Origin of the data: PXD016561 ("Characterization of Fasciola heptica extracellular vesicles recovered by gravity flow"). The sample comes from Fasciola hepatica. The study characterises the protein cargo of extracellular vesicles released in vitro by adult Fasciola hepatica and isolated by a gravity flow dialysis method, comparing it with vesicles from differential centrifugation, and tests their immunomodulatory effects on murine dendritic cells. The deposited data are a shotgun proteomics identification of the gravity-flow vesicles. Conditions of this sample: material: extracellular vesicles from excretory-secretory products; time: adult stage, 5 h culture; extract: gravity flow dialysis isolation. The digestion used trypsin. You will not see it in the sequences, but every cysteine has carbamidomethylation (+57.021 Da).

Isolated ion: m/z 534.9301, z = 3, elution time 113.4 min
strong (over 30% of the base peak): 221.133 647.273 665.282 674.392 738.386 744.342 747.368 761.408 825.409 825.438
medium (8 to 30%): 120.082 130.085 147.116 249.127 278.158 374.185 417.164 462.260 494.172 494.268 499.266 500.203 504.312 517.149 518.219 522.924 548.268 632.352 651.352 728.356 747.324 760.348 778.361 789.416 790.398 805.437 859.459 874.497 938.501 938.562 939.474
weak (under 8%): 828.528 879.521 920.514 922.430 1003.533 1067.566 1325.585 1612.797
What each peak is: y7 (825.409) | y6 (738.386) | b6 (665.282) | b6-H2O (647.273) | a2 (221.133) | y6-CH4SO (674.392) | b2 (249.127) | y2 (278.158) | b5-H2O (518.219) | y4 (504.312) | immonium F (120.082) | y8 (938.501) | y5 (651.352) | b7-H2O (760.348) | b7 (778.361) | y1-NH3 (130.085) | y9 (1067.566)
Proposed sequence: TFSAEEISSM(ox)ILMK
ID confidence: near certain
Mods: oxidation on M10 | Calculated mass: 1601.7681 Da | Precursor mass error: +0.2 ppm | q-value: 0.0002 | Protein: Heat shock protein 70 (HSP70, B1NI98) | Neutral mass: 1601.768 Da | Order not fixed by the main ion series: T1-F2, S3-E5, M13-K14